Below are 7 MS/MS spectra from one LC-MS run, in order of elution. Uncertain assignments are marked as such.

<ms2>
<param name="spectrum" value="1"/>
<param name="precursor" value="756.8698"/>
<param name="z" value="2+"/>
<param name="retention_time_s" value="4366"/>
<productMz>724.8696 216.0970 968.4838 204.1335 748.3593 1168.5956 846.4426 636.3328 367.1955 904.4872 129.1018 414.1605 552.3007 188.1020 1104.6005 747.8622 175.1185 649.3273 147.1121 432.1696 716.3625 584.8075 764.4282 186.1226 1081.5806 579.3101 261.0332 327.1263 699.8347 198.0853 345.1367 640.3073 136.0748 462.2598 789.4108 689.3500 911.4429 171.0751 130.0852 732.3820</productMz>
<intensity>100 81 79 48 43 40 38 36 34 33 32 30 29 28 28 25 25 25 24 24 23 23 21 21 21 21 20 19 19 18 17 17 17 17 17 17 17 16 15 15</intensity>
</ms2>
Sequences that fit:
1. NTESLGM(+15.99)KPTAYK(+57.02) (very low)
2. NTESLGM(+15.99)K(+57.02)PTAYK (very low)
The site of the modification is ambiguous.
Fragment annotation, assuming the first:
mz,ion
724.8696,prec-CH4SO 2+
216.0970,b2
968.4838,y8
204.1335,y1
748.3593,prec-NH3 2+
1168.5956,y10
636.3328,y5
367.1955,y2
904.4872,y8-CH4SO
414.1605,b4-H2O
188.1020,a2
1104.6005,y10-CH4SO
747.8622,prec-H2O 2+
649.3273,y11 2+
432.1696,b4
584.8075,y10 2+
764.4282,y6
186.1226,y1-H2O
1081.5806,y9
327.1263,b3-H2O
198.0853,b2-H2O
345.1367,b3
136.0748,imm(Y)

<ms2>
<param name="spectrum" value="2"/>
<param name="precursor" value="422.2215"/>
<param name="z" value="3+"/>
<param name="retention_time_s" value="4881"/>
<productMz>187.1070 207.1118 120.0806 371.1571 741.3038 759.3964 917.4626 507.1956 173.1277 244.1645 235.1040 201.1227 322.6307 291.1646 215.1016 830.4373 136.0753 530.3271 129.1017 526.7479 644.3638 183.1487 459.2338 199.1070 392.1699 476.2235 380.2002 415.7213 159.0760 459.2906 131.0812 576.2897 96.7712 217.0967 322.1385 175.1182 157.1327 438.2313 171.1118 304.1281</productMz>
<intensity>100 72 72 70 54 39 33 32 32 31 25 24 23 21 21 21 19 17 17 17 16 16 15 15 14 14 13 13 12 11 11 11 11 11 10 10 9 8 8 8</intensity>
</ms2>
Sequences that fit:
1. ISFSAN(+0.98)NASKPK (high)
2. ISFSANN(+0.98)ASKPK (very low)
The site of the modification is ambiguous.
Mass error: -2.6 ppm; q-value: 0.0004
Fragment annotation, assuming the first:
mz,ion
120.0806,imm(F)
759.3964,y7
917.4626,y9
173.1277,a2
244.1645,y2
201.1227,b2
830.4373,y8
530.3271,y5
129.1017,y1-H2O
644.3638,y6
459.2338,y9 2+
380.2002,y7 2+
415.7213,y8 2+
459.2906,y4
576.2897,y11 2+
322.1385,int. SFS
304.1281,int. SFS-H2O

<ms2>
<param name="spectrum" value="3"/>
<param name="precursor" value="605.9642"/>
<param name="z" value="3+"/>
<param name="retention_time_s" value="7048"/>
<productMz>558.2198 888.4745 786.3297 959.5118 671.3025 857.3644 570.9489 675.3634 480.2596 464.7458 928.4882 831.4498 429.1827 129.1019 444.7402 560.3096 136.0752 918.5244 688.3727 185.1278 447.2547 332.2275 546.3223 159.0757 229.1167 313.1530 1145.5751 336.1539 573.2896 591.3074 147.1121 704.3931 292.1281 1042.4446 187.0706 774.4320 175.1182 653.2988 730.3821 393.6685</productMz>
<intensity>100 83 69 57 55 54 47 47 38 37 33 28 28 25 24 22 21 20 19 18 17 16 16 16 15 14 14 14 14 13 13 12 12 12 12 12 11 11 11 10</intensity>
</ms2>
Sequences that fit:
1. M(+15.99)AIDEIN(-17.03)AAGGVEVDGKK (moderate)
Fragment annotation:
mz,ion
558.2198,b5-H2O
888.4745,y9
786.3297,b7
959.5118,y10
671.3025,b6-H2O
857.3644,b8
675.3634,y6
480.2596,y10 2+
831.4498,y8
429.1827,b4-H2O
129.1019,y1-H2O
444.7402,y9 2+
185.1278,int. AI
447.2547,y4
332.2275,y3
546.3223,y5
229.1167,int. ID
147.1121,y1
1042.4446,b11
774.4320,y7

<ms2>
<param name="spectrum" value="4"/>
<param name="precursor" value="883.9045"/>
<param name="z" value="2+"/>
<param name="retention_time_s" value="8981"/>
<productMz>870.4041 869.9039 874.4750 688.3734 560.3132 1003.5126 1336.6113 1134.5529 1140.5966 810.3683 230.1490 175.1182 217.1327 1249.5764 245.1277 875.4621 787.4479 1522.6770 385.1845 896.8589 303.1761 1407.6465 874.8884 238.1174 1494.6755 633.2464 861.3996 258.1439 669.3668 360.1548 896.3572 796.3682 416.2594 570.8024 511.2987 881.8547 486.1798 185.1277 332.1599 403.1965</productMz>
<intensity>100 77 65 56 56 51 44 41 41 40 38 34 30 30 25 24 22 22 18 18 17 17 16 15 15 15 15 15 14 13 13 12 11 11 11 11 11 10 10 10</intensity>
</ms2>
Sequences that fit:
1. FPS(+27.99)ASDMESVQGSIQR (high)
Mass error: +0.2 ppm; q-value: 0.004
Fragment annotation:
mz,ion
874.4750,y8
688.3734,y6
560.3132,y5
1003.5126,y9
1336.6113,y12
1134.5529,y10
810.3683,y15 2+
175.1182,y1
217.1327,a2
1249.5764,y11
245.1277,b2
1522.6770,y14
303.1761,y2
1407.6465,y13
874.8884,prec-H2O 2+
633.2464,b6
258.1439,int. GSI
360.1548,b3
416.2594,y3
486.1798,int. PS(+27.99)ASD
332.1599,a3

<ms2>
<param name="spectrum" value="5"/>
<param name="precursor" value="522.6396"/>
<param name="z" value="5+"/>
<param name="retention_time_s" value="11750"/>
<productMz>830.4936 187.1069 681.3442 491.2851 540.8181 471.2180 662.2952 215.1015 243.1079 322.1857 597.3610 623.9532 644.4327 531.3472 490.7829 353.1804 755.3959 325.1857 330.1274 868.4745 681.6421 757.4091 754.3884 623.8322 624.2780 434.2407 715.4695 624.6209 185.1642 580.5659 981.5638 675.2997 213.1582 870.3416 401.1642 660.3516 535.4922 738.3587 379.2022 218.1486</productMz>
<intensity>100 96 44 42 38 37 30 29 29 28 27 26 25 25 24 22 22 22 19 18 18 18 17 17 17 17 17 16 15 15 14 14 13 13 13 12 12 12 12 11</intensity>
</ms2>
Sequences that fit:
1. NQIDPGDGEDRDLFELPAEELAK, carrying a potassium ion in place of a proton (+37.956 Da) at an undetermined site (low)
Fragment annotation:
mz,ion
471.2180,b4
662.2952,y17 3+
243.1079,b2
757.4091,y7
870.3416,b15 2+
660.3516,y6
379.2022,y7 2+
218.1486,y2

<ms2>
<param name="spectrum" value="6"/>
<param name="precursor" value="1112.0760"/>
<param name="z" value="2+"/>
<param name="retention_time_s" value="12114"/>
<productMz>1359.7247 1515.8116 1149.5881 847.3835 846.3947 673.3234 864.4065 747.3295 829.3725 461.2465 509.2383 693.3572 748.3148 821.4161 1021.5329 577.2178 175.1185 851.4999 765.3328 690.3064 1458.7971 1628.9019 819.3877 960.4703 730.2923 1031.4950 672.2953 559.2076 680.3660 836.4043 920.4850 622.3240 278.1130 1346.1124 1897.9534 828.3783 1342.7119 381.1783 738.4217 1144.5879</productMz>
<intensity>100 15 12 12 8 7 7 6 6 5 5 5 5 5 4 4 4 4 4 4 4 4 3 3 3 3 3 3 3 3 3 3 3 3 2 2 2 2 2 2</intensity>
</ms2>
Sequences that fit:
1. ETYNSLGVPIGATVQAIQAM(+31.99)K (high)
Mass error: +5.5 ppm; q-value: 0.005
Fragment annotation:
mz,ion
1359.7247,y13
1515.8116,y15
1149.5881,y11
847.3835,b8-NH3
846.3947,b8-H2O
864.4065,b8
747.3295,b7-H2O
509.2383,y4
693.3572,y6
748.3148,b7-NH3
821.4161,y7
1021.5329,y9
577.2178,b5-H2O
765.3328,b7
690.3064,b6-H2O
1458.7971,y14
1628.9019,y16
680.3660,y13 2+
920.4850,y8
622.3240,y5
278.1130,int. YN
1342.7119,y13-NH3
381.1783,y3

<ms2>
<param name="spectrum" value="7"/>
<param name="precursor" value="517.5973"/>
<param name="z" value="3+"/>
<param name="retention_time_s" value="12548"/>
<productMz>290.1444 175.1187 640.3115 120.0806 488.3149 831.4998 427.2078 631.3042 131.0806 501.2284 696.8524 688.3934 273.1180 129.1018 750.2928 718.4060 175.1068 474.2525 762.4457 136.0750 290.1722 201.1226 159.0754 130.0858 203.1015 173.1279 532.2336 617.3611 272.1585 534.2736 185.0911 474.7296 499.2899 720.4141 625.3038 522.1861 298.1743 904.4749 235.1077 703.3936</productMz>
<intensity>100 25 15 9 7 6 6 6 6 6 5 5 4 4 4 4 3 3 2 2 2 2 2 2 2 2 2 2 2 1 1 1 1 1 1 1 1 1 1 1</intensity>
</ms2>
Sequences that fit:
1. SALPDEVLAESLIR with a potassium ion in place of a proton (+37.956 Da); the site is not settled (high)
Fragment annotation:
mz,ion
175.1187,y1
640.3115,y11 2+
488.3149,y4
427.2078,y11 3+
631.3042,y11-H2O 2+
131.0806,a2
696.8524,y12 2+
688.3934,y6
750.2928,b7
159.0754,b2
617.3611,y5
272.1585,b3
534.2736,y9 2+

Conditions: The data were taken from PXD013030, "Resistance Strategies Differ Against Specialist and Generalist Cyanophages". Digested with trypsin. For these measurements the instrument was Q Exactive and fragmentation was done by HCD.